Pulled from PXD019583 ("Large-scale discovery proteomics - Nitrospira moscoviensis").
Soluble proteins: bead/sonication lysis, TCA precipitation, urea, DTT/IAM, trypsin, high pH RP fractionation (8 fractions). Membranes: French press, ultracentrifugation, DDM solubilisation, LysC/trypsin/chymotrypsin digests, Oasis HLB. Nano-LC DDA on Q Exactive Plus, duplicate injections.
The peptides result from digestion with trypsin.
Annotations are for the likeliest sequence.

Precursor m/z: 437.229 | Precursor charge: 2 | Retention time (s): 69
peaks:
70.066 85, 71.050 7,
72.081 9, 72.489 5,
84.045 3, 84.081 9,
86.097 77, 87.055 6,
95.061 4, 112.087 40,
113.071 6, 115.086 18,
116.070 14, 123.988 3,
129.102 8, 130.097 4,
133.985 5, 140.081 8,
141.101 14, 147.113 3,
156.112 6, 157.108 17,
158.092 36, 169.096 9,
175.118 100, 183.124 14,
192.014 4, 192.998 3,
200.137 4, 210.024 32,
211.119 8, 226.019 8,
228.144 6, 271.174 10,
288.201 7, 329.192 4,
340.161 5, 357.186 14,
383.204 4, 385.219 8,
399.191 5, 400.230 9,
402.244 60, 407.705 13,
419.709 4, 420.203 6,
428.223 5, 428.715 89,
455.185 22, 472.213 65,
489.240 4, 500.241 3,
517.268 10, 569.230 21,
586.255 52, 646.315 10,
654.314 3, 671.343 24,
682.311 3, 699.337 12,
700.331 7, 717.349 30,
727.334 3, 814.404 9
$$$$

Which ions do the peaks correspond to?
175.118 y1, 288.201 y2, 402.244 y3, 517.268 y4, 646.315 y5, 717.349 y6, 228.144 b2, 357.186 b3, 472.213 b4, 586.255 b5, 699.337 b6, 157.108 y1-H2O, 158.092 y1-NH3, 271.174 y2-NH3, 385.219 y3-NH3, 500.241 y4-NH3, 211.119 b2-NH3, 340.161 b3-NH3, 455.185 b4-NH3, 569.230 b5-NH3, 682.311 b6-NH3, 329.192 a3, 671.343 a6, 428.223 precursor-H2O++, 428.715 precursor-NH3++, 84.045 Imm-E-H2O, 86.097 Imm-L/I, 87.055 Imm-N, 112.087 Imm-R-NH3

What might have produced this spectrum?
RAEDNLR
Assignment confidence: firm, 99%
Close rivals: none